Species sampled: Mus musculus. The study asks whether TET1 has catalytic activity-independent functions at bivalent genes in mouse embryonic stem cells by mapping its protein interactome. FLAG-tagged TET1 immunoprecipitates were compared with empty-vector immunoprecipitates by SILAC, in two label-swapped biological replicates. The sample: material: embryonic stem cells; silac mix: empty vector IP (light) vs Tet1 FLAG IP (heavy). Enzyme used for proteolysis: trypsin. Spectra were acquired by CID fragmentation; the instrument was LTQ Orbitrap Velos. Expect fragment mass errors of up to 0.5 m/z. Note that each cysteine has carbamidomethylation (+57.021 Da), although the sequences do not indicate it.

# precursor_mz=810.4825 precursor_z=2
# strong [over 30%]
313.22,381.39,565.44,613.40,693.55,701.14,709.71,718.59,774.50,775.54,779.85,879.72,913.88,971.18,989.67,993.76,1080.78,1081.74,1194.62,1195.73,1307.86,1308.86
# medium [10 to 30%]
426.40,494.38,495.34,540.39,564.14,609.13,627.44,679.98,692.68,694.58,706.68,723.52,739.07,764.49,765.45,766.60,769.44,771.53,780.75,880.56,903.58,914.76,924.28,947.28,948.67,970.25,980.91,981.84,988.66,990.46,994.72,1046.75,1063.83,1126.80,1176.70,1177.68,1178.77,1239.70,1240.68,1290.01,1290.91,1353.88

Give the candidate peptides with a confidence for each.
AIQLNSNSVQALLLK[Label:13C(6)15N(2)]
Confidence: near certain, 99%

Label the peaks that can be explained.
381.39 [y3] | 494.38 [y4] | 565.44 [y5] | 693.55 [y6] | 879.72 [y8] | 993.76 [y9] | 1080.78 [y10] | 1194.62 [y11] | 1307.86 [y12] | 718.59 [y13^2] | 313.22 [b3] | 426.40 [b4] | 540.39 [b5] | 627.44 [b6] | 1126.80 [b11] | 1239.70 [b12] | 723.52 [b7-H2O] | 694.58 [y6 13C] | 880.56 [y8 13C] | 994.72 [y9 13C] | 1081.74 [y10 13C] | 1195.73 [y11 13C] | 1240.68 [b12 13C] | 1308.86 [y12 13C]